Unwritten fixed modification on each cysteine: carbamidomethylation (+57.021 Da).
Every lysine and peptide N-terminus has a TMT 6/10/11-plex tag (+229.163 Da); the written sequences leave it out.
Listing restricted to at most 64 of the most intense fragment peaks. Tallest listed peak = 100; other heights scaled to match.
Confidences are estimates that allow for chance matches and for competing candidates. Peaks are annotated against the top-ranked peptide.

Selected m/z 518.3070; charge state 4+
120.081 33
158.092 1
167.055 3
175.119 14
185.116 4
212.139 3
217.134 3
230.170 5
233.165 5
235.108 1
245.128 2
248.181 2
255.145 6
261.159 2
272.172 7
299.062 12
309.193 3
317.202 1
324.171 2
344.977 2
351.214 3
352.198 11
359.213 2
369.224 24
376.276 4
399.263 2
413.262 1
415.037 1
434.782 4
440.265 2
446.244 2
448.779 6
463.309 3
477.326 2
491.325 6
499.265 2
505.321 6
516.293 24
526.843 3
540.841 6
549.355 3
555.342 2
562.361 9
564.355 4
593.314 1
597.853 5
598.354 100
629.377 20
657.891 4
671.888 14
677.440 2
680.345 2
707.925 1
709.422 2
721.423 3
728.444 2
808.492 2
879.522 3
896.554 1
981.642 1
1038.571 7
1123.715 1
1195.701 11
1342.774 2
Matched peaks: 175.12 = y1; 272.17 = y2; 369.22 = y3; 185.12 = y3^2; 516.29 = y4; 629.38 = y5; 728.44 = y6; 317.20 = b1; 413.26 = b6^2; 896.55 = b7; 448.78 = b7^2; 505.32 = b8^2; 540.84 = b9^2; 1195.70 = b10; 598.35 = b10^2; 1342.77 = b11; 671.89 = b11^2; 721.42 = b12^2; 158.09 = y1-NH3; 255.15 = y2-NH3; 351.21 = y3-H2O; 352.20 = y3-NH3; 499.27 = y4-NH3; 555.34 = b3-NH3; 709.42 = b5-NH3; 808.49 = b6-NH3; 879.52 = b7-NH3; 440.27 = b7-NH3^2; 217.13 = int. FP-CO; 233.17 = int. IF-CO; 245.13 = int. FP; 261.16 = int. IF; 120.08 = immonium F; 230.17 = whole tag
Shortlist:
1. SVRPGVAIADFVIFPPR, near certain
Modified residues: only the fixed ones; Chemical formula: C95[13C]4H157N24[15N]O23; Precursor mass error: +0.0 ppm; Explained intensity: 77%; Bonds covered: 12 of 16

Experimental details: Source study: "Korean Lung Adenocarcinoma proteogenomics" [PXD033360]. Organism(s): Homo sapiens. Experimental condition: material: lung tissue; clinical group: never-smoker lung adenocarcinoma without EGFR or ALK alteration; extract: tryptic peptides, high-pH reversed-phase fraction, global proteome; fraction: 20. Proteins were digested with trypsin. MS/MS on Q Exactive, fragmentation by HCD.